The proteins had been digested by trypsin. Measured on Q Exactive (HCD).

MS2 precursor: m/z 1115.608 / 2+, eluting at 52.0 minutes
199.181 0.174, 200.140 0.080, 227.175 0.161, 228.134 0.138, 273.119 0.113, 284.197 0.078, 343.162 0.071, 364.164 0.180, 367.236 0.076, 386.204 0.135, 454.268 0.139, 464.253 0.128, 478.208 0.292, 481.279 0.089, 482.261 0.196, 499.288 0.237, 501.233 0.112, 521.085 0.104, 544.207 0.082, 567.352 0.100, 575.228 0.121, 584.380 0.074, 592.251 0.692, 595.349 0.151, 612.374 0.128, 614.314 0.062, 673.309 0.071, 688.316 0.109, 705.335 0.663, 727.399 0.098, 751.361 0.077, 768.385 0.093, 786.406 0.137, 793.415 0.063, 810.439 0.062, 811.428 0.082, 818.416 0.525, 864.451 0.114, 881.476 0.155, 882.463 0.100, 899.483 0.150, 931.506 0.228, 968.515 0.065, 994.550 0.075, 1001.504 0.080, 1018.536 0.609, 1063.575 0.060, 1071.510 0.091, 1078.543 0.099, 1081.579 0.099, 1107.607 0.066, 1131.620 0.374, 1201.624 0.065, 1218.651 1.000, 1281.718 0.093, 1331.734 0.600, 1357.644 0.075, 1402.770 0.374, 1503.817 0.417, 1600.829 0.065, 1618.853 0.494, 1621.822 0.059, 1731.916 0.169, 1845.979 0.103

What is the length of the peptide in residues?
It contains 21 residues.

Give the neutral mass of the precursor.
It comes to 2229.201 Da, via (m/z − 1.00728) × 2.

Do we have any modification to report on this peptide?
Yes. The peptide carries the following: carbamidomethylation on C19.

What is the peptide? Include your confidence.
LLGTNLDTALSLSLLLNNC(cam)GK - very high

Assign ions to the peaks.
199.18: a2, 200.14: int NL-CO, 227.18: b2, 228.13: int NL, 273.12: int GTN, 284.20: b3, 343.16: int NLD, 364.16: y3, 367.24: b4-H2O, 386.20: int LGTN, 478.21: y4, 481.28: b5-H2O, 482.26: b5-NH3, 499.29: b5, 575.23: y5-NH3, 584.38: a6, 592.25: y5, 595.35: b6-NH3, 612.37: b6, 705.34: y6, 727.40: b7, 810.44: b8-H2O, 818.42: y7, 881.48: b9-H2O, 882.46: b9-NH3, 899.48: b9, 931.51: y8, 994.55: b10-H2O, 1001.50: y9-NH3, 1018.54: y9, 1131.62: y10, 1201.62: y11-NH3, 1218.65: y11, 1331.73: y12, 1402.77: y13, 1503.82: y14, 1600.83: y15-H2O, 1618.85: y15, 1731.92: y16, 1845.98: y17

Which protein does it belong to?
14 kDa proline-rich protein DC2.15-like (LOC104247326, A0A1U7YI39, Nicotiana sylvestris), residues 105 to 125; number of other genes with the same peptide: 1.

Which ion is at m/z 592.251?
The m/z 592.251 peak is y5, meaning the last 5 residues (NNCGK), charge 1+.

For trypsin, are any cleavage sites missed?
There are none.

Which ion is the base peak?
You are looking at y11 at m/z 1218.651, which corresponds to the last 11 residues (SLSLLLNNCGK), charge 1+.